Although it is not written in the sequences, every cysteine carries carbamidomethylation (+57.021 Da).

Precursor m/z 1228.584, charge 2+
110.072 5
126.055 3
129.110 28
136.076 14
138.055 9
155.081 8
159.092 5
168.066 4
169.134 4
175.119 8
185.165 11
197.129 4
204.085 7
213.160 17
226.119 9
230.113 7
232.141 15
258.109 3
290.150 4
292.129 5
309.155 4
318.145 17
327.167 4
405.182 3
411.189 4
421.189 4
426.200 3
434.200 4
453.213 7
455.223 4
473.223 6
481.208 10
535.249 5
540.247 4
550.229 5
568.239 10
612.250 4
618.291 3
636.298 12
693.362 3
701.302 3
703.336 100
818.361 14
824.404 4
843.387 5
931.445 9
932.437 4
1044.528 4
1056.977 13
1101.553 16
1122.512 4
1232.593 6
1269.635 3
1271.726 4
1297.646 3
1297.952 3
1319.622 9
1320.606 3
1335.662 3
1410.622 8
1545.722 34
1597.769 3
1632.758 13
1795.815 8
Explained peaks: 175.119 is y1; 232.141 is y2; 434.200 is y4; 535.249 is y5; 703.336 is y7; 818.361 is y8; 931.445 is y9; 1044.528 is y10; 1101.553 is y11; 1232.593 is y12; 1319.622 is y13; 1545.722 is y15; 1632.758 is y16; 1795.815 is y17; 1056.977 is y20^2; 1122.512 is y21^2; 213.160 is b2; 824.404 is b7; 185.165 is a2; 155.081 is int PG; 318.145 is int PGY; 481.208 is int PGYY; 568.239 is int PGYYS; 136.076 is Y immonium
Call: IVMPGYYSPESMGLLDPATSDGR
ID confidence: high
Modified residues: none; Share of listed intensity explained: 63%; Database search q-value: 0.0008; Protein match: Glycerol-3-phosphate dehydrogenase, mitochondrial (GPD2, P43304); Peptide ends: one end was not made by the enzyme; Stretches of unproven order: I1-V2, P4-Y6, P9-E10, P17-A18, S20-D21

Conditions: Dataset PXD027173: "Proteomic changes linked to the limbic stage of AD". Sample species: Homo sapiens. Conditions of this sample: material: brain tissue, entorhinal cortex; clinical group: Alzheimer's disease (Braak stage III-IV); extract: NAS-d3 chemical acetylation, unenriched peptides (global proteome and acetylome). For digestion, trypsin was used. The mass spectrometer used was Q Exactive HF, with HCD as the fragmentation method.